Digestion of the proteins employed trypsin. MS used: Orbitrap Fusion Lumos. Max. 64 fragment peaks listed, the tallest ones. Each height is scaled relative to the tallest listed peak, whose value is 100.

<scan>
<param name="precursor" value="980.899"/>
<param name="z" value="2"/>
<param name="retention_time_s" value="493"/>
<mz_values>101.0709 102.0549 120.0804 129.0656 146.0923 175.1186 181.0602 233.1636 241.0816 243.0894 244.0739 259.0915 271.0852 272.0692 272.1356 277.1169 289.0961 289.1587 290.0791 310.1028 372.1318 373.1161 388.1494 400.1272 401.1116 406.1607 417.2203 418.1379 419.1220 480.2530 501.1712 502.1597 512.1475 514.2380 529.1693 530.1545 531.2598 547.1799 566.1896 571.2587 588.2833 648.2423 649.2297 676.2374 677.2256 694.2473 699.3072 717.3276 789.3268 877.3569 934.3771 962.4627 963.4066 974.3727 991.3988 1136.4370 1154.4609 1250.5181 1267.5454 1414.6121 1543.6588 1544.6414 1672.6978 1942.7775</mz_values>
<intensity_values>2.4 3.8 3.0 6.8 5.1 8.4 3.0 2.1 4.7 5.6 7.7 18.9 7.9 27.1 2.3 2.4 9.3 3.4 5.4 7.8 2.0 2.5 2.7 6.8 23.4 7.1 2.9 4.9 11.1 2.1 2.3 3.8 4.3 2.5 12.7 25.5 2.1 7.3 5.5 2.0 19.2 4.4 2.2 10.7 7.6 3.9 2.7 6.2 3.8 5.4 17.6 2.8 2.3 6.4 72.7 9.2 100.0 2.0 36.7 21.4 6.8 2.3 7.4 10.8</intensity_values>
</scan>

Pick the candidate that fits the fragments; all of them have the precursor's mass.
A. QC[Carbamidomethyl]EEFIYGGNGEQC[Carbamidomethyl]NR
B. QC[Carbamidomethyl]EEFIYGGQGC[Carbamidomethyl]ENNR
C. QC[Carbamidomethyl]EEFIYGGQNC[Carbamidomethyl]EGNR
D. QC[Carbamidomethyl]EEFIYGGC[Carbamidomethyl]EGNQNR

Answer: D (QC[Carbamidomethyl]EEFIYGGC[Carbamidomethyl]EGNQNR). Count the b and y ions that match: 14 for A, 14 for B, 14 for C and 18 for D.

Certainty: 99%
Ion assignments: {"1154.46": "y10+", "991.40": "y9+", "1267.55": "y11+", "272.07": "b2-NH3+", "530.15": "b4-NH3+", "401.11": "b3-NH3+", "1414.61": "y12+", "588.28": "y5+", "259.09": "internal-EE", "934.38": "y8+", "529.17": "b4-H2O+", "419.12": "internal-C[Carbamidomethyl]EE", "676.24": "b5-H2O+", "289.10": "b2+", "175.12": "y1+", "271.09": "b2-H2O+", "677.23": "b5-NH3+", "1672.70": "y14+", "547.18": "b4+", "406.16": "internal-EEF", "400.13": "b3-H2O+", "1543.66": "y13+", "974.37": "y9-NH3+", "717.33": "y6+", "566.19": "internal-C[Carbamidomethyl]EEF", "877.36": "y7+", "290.08": "internal-C[Carbamidomethyl]E", "418.14": "b3+", "241.08": "internal-EE-H2O", "694.25": "b5+", "102.05": "Imm-E", "789.33": "b6-H2O+", "289.16": "y2+", "120.08": "Imm-F", "417.22": "y3+", "388.15": "internal-EEF-H2O", "514.24": "y4-NH3+", "101.07": "a1+", "277.12": "internal-EF", "272.14": "y2-NH3+", "531.26": "y4+", "1250.52": "y11-NH3+", "571.26": "y5-NH3+"}